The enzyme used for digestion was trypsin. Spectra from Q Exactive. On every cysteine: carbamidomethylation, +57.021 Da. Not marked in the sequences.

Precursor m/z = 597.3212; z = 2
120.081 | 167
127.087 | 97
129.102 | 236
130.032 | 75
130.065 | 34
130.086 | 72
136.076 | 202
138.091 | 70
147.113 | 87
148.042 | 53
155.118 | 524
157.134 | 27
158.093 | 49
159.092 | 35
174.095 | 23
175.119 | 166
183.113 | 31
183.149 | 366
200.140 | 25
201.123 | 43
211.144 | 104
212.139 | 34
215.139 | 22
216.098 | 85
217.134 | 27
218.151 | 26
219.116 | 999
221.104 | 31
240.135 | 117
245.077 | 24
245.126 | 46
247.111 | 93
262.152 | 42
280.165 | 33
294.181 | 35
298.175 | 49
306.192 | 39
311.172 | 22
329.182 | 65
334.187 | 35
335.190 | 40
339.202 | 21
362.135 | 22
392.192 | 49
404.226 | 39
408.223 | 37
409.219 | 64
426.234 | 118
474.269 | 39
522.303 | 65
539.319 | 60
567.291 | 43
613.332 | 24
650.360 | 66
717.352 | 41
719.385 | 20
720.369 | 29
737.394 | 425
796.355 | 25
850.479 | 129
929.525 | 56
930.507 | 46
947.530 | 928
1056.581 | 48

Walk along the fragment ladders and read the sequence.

The neutral mass calculated from the precursor m/z 597.3212 and charge 2+ is 1192.628 Da.

Reading the y ions from the C-terminus, with water plus a proton (19.018) as the start:
y1 175.119: +156.101 = R
y2 262.152: +87.033 = S
y3 409.219: +147.067 = F
y4 522.303: +113.084 = L/I
y5 650.360: +128.057 = Q
y6 737.394: +87.034 = S
y7 850.479: +113.085 = L/I
y8 947.530: +97.051 = P
Whole peptide (MH+) minus the last y ion: 246.11 = a gap that could be M(+15.99) + V

That gives (246.11 Da)PLSQLFSR; these steps do not settle the rest. L stands for leucine or isoleucine, which have the same mass.

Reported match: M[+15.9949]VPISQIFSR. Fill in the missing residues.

Gap 246.11 -> M[+15.9949]V (246.104)
Its calculated mass is 1192.627 Da, and the precursor gives 1192.628.

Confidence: 0.99
Identified fragments:
* 120.081 = Imm-F
* 158.093 = y1-17
* 175.119 = y1
* 183.113 = b2-64
* 183.149 = internal PI-28
* 201.123 = internal IS
* 211.144 = internal PI
* 216.098 = internal SQ
* 219.116 = a2
* 245.126 = y2-17
* 247.111 = b2
* 262.152 = y2
* 280.165 = b3-64
* 298.175 = internal PIS
* 311.172 = internal ISQ-18
* 329.182 = internal ISQ
* 392.192 = y3-17
* 409.219 = y3
* 426.234 = internal PISQ
* 474.269 = y8^2+
* 522.303 = y4
* 539.319 = internal PISQI
* 650.360 = y5
* 719.385 = y6-18
* 720.369 = y6-17
* 737.394 = y6
* 850.479 = y7
* 929.525 = y8-18
* 930.507 = y8-17
* 947.530 = y8